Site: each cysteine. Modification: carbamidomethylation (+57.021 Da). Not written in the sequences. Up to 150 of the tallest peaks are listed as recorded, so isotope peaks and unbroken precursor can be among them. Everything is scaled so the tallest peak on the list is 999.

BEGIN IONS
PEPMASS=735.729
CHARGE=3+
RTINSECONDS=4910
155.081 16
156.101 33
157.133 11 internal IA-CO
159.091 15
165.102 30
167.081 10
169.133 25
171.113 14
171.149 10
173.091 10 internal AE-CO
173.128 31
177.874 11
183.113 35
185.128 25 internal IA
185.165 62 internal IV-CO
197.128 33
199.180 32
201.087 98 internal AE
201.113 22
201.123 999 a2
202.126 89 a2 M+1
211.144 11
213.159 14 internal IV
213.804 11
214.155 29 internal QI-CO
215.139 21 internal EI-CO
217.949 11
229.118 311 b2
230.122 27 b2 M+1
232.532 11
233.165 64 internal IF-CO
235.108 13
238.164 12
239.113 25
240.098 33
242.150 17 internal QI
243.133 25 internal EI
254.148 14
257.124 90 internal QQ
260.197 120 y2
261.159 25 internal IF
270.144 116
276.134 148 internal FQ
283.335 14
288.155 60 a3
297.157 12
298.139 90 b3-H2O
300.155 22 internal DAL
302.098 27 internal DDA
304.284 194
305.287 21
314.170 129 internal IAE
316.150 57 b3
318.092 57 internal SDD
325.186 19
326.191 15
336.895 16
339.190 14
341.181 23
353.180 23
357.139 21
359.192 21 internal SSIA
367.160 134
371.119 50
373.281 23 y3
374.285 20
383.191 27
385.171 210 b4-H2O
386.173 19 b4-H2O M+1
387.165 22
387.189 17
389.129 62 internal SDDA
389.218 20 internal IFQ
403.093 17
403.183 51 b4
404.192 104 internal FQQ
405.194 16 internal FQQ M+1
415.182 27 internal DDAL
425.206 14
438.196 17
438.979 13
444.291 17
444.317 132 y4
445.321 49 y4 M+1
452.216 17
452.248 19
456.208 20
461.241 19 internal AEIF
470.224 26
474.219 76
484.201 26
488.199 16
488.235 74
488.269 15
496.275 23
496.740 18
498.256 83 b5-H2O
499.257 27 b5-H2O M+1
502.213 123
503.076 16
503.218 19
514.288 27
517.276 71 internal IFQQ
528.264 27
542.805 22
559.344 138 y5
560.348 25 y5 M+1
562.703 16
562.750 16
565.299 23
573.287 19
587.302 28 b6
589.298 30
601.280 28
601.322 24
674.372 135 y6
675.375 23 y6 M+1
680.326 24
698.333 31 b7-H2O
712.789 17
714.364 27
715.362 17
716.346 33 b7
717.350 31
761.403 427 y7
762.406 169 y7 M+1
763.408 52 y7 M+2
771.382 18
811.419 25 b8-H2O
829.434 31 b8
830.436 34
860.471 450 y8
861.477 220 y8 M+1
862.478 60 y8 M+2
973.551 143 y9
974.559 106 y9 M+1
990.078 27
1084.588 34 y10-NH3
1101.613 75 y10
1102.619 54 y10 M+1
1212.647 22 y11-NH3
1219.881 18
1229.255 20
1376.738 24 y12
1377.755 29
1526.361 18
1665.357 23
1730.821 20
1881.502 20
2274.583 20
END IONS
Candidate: DISSIAEIFQQIVSDDALIK
Chance of being right: 99%
Monoisotopic mass: 2204.1576 Da
Share of listed intensity explained: 71%
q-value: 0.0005
Protein: Cell division protein FtsZ (ftsZ, B5Y8D3)
Residues: 278-297
Organism: Coprothermobacter proteolyticus
Measured neutral mass: 2204.165 Da

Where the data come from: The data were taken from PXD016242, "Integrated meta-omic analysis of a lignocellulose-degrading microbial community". Conditions of this sample: organism: SEM1b microbial consortium (Ruminiclostridium thermocellum, Coprothermobacter proteolyticus, Methanothermobacter thermautotrophicus and others); material: cells from culture; medium: spruce cellulose medium; time: 13 h. The peptides result from digestion with trypsin. The instrument was Q Exactive, and the fragmentation method was HCD.